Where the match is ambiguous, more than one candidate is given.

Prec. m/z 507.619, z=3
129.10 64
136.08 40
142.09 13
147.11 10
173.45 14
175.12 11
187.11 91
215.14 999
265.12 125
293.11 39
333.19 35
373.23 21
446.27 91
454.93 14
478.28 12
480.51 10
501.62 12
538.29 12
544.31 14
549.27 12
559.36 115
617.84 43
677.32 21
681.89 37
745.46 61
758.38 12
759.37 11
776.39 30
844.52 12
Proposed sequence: GTKFDQVK[Carboxymethyl]ILTGR
Certainty: more likely than not, 75%
Observed mass: 1519.835 Da
Annotation: 175.12 is y1 | 333.19 is y3 | 373.23 is y6++ | 446.27 is y4 | 454.93 is y11+++ | 478.28 is y8-NH3++ | 501.62 is precursor-H2O+++ | 538.29 is b9++ | 544.31 is y9++ | 549.27 is b5 | 559.36 is y5 | 617.84 is y10++ | 677.32 is b6 | 681.89 is y11++ | 745.46 is y6 | 758.38 is b7-H2O | 776.39 is b7 | 844.52 is y7

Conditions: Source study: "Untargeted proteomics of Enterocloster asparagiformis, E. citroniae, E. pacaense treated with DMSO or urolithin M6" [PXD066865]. Experimental condition: material: cell lysate; treatment: vehicle (DMSO); time: 4 h. Protease used: trypsin. The instrument used was Orbitrap Fusion.